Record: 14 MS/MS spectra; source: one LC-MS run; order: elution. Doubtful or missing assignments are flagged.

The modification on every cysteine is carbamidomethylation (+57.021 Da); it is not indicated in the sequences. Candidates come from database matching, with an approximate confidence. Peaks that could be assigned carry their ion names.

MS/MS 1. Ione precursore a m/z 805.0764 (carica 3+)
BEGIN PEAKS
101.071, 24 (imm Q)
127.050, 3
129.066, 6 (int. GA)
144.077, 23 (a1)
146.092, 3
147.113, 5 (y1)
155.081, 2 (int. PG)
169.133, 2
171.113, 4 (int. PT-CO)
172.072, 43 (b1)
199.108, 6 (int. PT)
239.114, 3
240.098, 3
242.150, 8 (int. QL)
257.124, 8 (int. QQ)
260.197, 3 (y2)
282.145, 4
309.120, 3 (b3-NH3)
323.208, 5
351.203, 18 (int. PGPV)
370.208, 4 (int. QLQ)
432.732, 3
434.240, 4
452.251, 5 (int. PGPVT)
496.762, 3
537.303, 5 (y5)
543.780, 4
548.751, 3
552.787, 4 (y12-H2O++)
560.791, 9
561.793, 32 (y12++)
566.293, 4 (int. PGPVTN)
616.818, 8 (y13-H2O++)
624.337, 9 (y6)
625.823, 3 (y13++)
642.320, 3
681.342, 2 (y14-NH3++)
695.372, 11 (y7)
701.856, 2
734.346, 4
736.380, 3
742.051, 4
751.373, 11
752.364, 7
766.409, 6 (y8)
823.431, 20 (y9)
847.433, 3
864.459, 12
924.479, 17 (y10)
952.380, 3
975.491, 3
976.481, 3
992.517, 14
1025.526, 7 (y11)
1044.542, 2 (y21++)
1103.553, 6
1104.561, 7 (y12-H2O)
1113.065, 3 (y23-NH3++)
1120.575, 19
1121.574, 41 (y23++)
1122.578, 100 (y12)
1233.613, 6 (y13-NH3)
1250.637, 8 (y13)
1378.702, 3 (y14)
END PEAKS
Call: (carb)-QPGPVTNGQLQQPTTGAASGGYIK
Reliability: 0.99
Molecular formula: C103H165N31O36; Protein match: Synaptosomal-associated protein 23 (SNAP23, O00161); Organism: Homo sapiens

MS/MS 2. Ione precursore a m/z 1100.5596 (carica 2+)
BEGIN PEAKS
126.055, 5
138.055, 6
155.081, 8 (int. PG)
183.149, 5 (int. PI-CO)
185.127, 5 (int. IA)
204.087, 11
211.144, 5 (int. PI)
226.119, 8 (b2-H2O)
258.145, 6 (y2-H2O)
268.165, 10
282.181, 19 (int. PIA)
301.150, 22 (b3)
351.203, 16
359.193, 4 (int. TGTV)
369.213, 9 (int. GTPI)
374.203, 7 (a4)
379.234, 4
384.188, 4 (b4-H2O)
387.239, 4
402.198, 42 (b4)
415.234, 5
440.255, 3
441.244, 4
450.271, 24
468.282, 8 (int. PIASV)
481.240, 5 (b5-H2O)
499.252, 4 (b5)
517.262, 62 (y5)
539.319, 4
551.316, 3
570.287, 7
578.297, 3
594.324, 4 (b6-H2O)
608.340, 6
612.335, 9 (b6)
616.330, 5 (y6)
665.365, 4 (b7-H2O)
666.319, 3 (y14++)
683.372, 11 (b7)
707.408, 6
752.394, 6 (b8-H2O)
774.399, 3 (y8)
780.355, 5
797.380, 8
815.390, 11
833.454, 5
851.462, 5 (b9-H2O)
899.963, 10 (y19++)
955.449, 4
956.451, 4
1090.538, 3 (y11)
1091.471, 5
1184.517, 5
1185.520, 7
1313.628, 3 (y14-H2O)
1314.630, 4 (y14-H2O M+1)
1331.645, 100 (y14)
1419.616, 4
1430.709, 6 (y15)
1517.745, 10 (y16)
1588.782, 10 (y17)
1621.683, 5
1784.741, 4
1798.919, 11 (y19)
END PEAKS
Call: (carb)-TVGTPIASVPGSTNTGTVPGSEK
Reliability: 0.99
Molecular formula: C92H154N26O36; Protein match: 26S proteasome non-ATPase regulatory subunit 1 (PSMD1, Q99460); Organism: Homo sapiens

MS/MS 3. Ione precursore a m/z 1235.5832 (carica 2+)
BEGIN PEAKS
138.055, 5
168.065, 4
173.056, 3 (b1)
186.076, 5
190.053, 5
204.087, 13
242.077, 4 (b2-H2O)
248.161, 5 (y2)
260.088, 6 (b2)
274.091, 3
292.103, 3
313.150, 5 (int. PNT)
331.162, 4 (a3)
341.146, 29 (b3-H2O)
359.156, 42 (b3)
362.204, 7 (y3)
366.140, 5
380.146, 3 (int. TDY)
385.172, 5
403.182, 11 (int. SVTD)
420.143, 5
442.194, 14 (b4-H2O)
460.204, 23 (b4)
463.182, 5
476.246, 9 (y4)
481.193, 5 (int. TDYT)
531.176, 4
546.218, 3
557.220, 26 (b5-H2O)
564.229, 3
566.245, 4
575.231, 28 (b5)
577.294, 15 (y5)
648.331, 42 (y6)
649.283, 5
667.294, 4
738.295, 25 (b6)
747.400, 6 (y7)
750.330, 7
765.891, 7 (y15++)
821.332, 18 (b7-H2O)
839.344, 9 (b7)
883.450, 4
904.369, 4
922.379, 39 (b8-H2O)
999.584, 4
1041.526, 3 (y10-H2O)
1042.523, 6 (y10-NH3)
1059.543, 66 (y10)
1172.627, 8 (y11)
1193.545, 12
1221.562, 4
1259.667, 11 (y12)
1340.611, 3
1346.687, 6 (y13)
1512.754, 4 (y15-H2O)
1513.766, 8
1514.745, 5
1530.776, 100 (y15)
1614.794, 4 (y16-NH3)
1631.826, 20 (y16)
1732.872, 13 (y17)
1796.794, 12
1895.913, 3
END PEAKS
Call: (carb)-ESVTDYTTPSSSLPNTVATNNTK
Reliability: 0.99
Molecular formula: C102H164N28O43; Protein match: Protein PRRC2C (PRRC2C, Q9Y520); Organism: Homo sapiens

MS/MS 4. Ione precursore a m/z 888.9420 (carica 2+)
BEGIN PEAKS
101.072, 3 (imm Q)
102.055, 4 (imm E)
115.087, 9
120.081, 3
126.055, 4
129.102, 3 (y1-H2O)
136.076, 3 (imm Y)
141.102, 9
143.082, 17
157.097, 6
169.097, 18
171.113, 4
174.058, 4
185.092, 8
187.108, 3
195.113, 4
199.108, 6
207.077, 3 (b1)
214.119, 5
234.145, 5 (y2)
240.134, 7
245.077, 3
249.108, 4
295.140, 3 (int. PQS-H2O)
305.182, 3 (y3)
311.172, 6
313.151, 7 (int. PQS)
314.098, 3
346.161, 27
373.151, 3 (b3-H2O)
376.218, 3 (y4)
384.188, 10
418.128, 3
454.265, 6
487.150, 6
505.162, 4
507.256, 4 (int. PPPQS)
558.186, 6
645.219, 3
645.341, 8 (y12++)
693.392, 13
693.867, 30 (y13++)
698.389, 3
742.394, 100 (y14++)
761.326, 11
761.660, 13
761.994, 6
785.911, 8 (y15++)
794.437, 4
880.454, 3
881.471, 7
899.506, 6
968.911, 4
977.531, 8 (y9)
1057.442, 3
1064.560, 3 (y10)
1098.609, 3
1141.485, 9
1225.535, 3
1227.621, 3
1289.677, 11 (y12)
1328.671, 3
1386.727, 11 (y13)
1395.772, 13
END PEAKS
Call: (carb)-YSPPPQSPELYVAASK
Reliability: 0.99
Molecular formula: C81H121N19O26; Protein match: N-alpha-acetyltransferase 35, NatC auxiliary subunit (NAA35, Q5VZE5); Organism: Homo sapiens

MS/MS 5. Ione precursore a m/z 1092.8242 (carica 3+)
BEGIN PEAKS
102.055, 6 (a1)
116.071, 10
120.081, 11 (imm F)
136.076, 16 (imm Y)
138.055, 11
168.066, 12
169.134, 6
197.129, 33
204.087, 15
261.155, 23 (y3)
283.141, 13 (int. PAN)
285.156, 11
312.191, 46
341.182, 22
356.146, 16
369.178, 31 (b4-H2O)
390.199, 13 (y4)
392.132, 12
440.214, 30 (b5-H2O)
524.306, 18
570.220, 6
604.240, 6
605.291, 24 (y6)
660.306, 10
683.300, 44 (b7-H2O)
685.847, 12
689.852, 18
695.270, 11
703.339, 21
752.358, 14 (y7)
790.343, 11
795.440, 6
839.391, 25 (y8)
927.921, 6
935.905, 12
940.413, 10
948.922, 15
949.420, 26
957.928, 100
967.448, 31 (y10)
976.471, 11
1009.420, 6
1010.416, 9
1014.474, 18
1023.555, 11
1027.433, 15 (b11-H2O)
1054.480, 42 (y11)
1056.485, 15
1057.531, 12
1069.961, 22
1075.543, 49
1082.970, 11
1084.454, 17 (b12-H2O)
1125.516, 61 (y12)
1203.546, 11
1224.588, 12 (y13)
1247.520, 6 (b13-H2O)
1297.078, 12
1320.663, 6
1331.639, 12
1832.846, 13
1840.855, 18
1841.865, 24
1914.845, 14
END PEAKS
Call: Q(deam)SGLANEGTDAGYLPANSMSSVASGASFSQEGGK
Reliability: 0.45
Other contenders: QSGLANEGTDAGYLPAN(deam)SMSSVASGASFSQEGGK (confidence 0.30); QSGLAN(deam)EGTDAGYLPANSMSSVASGASFSQEGGK (confidence 0.10)
The peaks do not settle the modification site.
Protein match: Rho guanine nucleotide exchange factor 12 (ARHGEF12, Q9NZN5); Organism: Homo sapiens

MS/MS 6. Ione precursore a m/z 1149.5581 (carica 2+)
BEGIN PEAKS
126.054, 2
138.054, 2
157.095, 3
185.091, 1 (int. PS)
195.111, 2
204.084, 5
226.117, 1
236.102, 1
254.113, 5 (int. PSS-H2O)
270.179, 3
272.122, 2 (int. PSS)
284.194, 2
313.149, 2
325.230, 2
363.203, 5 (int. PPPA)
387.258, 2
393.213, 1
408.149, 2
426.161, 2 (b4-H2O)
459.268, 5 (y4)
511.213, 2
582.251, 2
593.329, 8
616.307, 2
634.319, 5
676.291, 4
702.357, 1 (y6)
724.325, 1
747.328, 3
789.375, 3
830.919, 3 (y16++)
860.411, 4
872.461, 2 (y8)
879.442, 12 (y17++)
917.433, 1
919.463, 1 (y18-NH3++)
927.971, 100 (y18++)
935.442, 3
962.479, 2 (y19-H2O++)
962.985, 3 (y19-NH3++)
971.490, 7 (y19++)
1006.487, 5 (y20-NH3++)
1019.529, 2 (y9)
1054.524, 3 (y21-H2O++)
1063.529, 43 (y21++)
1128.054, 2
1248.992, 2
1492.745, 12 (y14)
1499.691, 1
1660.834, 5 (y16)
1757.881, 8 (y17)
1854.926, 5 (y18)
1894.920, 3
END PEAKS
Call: (carb)-EPSSPPPAPTSSTFGLQDGNLR
Reliability: 0.90
Molecular formula: C98H152N28O36; Protein match: MICOS complex subunit MIC25 (CHCHD6, Q9BRQ6); Organism: Homo sapiens

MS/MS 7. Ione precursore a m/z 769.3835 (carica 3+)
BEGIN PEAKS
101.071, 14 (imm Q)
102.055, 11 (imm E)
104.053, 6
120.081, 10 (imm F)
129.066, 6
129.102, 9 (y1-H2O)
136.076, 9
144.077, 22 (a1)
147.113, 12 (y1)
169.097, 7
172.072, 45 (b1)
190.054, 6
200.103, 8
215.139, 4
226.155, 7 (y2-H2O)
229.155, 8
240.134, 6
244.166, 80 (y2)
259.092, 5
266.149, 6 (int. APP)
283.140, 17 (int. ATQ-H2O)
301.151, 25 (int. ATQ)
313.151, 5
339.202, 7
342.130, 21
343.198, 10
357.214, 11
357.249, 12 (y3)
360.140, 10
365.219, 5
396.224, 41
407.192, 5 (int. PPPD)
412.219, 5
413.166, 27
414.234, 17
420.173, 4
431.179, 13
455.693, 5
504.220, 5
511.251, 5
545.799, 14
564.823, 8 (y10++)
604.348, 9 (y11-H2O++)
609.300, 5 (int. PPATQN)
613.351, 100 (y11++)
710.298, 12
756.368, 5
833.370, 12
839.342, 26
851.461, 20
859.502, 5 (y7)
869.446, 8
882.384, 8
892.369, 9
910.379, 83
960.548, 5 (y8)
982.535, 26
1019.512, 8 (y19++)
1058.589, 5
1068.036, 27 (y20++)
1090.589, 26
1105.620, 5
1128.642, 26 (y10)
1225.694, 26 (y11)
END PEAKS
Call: (carb)-QPPPDSSEEAPPATQNFIIPK
Reliability: 0.90
Molecular formula: C102H156N26O35; Protein match: Serine/threonine-protein phosphatase 2A activator (PTPA, Q15257); Organism: Homo sapiens

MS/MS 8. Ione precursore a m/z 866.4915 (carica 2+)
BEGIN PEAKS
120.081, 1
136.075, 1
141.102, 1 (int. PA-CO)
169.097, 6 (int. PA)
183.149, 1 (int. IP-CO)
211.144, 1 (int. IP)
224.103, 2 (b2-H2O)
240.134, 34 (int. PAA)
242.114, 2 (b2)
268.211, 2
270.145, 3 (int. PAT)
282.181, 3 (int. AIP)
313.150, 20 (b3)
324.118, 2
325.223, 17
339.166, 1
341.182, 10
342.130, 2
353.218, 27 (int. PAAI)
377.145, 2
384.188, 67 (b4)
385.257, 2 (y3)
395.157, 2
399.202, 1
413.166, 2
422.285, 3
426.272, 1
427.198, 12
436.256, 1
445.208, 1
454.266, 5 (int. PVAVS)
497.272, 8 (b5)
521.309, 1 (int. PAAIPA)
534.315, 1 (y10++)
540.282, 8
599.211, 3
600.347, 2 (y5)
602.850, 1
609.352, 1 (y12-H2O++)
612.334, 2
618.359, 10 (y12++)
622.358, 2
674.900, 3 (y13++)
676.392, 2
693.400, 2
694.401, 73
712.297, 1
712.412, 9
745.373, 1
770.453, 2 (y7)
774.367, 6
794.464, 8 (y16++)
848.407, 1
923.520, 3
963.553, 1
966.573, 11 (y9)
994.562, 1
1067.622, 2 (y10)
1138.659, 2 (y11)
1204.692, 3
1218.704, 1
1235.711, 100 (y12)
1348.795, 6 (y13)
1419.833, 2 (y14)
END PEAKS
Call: (carb)-TPAAIPATPVAVSQPIR
Reliability: 0.99
Molecular formula: C77H130N22O23; Protein match: Afadin (AFDN, P55196); Organism: Homo sapiens

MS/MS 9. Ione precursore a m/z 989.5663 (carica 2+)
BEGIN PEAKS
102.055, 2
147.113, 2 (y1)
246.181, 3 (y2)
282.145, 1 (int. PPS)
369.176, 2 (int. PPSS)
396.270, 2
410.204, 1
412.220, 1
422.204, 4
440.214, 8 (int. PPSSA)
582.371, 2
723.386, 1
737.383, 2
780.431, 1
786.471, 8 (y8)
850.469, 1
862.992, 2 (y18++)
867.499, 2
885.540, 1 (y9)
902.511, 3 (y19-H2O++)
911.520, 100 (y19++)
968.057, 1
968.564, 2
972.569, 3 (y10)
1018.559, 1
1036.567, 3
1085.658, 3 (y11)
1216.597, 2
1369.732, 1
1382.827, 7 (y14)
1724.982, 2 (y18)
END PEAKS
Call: (carb)-IPPSSAPTVLSVPAGTTIVK
Reliability: 0.90
Molecular formula: C89H152N22O28; Protein match: Host cell factor 1 (HCFC1, P51610); Organism: Homo sapiens

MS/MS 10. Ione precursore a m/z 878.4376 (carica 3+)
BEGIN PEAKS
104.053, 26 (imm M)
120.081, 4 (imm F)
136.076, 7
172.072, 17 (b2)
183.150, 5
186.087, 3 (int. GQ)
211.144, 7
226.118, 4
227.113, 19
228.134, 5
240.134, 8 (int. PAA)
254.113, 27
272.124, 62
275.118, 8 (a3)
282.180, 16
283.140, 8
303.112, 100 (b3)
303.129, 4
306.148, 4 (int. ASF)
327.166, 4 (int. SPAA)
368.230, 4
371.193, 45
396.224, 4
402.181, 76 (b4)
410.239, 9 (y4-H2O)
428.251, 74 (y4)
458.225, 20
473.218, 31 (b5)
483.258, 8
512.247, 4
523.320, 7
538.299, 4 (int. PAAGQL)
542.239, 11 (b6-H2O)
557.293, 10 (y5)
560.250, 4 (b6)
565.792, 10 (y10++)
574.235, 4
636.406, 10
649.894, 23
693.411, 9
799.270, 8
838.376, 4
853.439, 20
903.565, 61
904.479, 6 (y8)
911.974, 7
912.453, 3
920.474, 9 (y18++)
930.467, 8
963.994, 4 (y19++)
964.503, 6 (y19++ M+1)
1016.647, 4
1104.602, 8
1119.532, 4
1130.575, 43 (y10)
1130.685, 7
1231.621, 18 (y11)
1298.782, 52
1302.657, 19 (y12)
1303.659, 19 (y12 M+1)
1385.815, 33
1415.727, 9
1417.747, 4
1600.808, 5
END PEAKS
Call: (carb)-GAMVASFSPAAGQLATPESFIEPPSK
Reliability: 0.99
Molecular formula: C117H181N29O38S; Protein match: mRNA-decapping enzyme 1A (DCP1A, Q9NPI6); Organism: Homo sapiens

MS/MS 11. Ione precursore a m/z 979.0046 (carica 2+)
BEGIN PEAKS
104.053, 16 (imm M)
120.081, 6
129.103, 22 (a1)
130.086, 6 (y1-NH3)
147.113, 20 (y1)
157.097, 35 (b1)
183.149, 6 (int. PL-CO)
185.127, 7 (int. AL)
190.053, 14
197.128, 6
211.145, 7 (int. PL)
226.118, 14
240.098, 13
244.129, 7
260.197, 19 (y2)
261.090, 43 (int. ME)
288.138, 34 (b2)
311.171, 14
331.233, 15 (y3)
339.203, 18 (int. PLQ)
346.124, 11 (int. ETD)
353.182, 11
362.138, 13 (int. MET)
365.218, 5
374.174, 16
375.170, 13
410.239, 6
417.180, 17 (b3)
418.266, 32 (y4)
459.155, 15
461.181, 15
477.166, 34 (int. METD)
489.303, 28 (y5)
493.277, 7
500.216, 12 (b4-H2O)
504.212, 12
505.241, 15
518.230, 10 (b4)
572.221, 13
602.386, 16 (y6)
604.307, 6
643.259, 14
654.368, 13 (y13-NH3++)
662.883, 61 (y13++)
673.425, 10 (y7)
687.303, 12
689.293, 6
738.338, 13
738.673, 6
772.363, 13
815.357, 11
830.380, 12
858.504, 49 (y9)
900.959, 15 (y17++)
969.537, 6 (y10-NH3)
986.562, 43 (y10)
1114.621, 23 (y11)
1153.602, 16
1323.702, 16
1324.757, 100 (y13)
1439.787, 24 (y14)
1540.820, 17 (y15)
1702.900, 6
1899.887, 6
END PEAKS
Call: (carb)-IMETDPLQQGQALASALK
Reliability: 0.99
Molecular formula: C83H141N23O29S; Protein match: Guanine nucleotide-binding protein-like 3-like protein (GNL3L, Q9NVN8); Organism: Homo sapiens

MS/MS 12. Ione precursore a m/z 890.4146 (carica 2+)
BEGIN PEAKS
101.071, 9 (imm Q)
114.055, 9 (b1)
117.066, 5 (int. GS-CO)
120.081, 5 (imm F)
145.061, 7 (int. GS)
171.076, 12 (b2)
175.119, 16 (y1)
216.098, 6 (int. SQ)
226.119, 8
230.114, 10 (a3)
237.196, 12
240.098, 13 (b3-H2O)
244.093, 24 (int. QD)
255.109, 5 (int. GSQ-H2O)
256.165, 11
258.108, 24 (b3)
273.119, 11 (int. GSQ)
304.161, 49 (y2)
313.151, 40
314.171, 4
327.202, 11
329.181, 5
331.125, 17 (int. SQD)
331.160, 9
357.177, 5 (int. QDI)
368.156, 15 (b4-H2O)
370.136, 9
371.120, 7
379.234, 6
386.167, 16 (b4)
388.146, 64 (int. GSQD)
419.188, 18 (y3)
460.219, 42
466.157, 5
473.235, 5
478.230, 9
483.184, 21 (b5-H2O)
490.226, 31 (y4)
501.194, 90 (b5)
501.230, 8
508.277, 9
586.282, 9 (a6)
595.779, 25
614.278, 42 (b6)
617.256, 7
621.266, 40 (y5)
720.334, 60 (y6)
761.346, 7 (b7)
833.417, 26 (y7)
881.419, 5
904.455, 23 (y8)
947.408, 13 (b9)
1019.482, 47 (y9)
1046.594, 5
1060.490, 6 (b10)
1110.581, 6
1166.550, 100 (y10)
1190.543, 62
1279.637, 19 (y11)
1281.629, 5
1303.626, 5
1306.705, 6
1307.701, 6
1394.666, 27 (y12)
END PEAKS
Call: (ac)-AGSQDIFDAIVMADER
Reliability: 0.99
Molecular formula: C75H118N20O28S; Protein match: Protein LTO1 homolog (LTO1, Q8WV07); Organism: Homo sapiens

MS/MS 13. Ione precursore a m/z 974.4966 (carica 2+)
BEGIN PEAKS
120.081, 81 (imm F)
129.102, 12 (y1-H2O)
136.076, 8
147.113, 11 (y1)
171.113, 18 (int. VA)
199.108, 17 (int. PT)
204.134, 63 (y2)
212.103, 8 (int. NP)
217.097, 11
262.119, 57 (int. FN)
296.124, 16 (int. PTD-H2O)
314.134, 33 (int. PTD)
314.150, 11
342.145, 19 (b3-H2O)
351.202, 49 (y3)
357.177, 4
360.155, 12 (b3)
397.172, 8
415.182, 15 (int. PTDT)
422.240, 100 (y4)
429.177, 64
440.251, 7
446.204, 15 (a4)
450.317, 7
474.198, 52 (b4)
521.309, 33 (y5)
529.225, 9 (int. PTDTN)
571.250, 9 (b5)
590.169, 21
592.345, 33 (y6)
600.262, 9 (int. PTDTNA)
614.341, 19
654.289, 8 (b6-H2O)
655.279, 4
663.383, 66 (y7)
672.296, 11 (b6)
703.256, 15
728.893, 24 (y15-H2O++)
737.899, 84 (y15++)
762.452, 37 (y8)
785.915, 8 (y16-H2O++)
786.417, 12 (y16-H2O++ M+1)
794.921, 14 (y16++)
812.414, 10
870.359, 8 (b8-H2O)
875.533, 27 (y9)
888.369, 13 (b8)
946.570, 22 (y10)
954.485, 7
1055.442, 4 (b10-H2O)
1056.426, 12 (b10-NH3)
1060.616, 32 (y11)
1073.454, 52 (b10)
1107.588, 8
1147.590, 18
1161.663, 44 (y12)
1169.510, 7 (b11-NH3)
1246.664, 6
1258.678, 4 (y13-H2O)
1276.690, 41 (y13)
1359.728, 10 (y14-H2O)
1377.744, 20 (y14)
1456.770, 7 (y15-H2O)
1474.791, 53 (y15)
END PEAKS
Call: (pyro)-QTFNPTDTNALVAAVAFGK
Reliability: 0.99
Molecular formula: C88H134N22O28; Protein match: Mediator of RNA polymerase II transcription subunit 8 (MED8, Q96G25); Organism: Homo sapiens

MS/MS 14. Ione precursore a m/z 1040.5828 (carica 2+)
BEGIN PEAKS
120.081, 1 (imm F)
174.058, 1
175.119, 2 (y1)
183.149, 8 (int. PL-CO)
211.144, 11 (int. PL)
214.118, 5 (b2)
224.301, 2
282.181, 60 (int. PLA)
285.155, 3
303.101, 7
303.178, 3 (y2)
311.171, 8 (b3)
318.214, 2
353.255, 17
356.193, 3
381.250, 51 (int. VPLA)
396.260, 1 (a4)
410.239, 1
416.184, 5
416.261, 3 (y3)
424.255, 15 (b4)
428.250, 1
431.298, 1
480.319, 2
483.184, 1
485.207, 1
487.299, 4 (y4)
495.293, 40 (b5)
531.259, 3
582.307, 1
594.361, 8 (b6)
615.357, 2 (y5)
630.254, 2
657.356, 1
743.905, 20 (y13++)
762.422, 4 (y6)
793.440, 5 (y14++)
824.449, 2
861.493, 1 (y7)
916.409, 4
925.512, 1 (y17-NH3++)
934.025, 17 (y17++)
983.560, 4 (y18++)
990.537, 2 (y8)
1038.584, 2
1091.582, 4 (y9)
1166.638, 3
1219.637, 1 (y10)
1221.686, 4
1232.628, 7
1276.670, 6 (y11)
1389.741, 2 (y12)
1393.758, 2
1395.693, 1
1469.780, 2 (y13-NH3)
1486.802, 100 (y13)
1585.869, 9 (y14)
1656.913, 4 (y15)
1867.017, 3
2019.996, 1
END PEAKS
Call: (carb)-AVPLAVPLGQTEVFQALQR
Reliability: 0.99
Molecular formula: C94H154N26O27; Protein match: THO complex subunit 6 (THOC6, Q86W42); Organism: Homo sapiens

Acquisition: The origin of the sample is Homo sapiens. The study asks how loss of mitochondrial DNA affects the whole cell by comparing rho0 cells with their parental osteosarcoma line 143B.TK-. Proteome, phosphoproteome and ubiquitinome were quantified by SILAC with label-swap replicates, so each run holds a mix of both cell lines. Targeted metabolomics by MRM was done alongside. Sample details: material: cells; strain: 143B.TK- and its rho0 derivative (mixed); method: SILAC labelling, Q Exactive; silac mix: rho0 cells versus parental 143B.TK- cells. Cleavage enzyme: trypsin. Ions fragmented via HCD.